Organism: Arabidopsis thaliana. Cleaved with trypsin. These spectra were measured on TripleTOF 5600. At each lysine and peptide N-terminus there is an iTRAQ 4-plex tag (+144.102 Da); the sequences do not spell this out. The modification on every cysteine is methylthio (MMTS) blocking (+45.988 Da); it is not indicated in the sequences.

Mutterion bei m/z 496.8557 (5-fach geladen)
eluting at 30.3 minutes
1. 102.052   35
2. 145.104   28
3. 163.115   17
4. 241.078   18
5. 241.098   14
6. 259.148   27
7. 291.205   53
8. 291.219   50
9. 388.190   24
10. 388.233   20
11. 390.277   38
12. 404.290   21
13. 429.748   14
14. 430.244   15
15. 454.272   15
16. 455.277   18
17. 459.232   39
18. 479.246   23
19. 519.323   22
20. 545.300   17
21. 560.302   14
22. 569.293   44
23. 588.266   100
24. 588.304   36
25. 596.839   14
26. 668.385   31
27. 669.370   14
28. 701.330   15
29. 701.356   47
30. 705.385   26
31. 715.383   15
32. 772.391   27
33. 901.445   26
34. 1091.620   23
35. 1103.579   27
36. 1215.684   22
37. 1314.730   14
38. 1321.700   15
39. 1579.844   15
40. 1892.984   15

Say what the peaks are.
y1 +K: 291.219
y2 +V: 390.277
y3 +E: 519.323
y5 +GE: 705.385
y7 +NK: 1091.620
y8++ +T: 596.839
y9 +E: 1321.700
y14: 1892.984
b1 +N: 259.148
b2 +E: 388.190
b3 +A: 459.232
b4 +E: 588.266
b5 +L: 701.356
b6 +A: 772.391
b7 +E: 901.445
int. KGEE: 588.304

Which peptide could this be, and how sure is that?
NEAELAEEEETNKGEEVK, probability 0.99

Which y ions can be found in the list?
y1, y2, y3, y5, y7, y8, y9 and y14.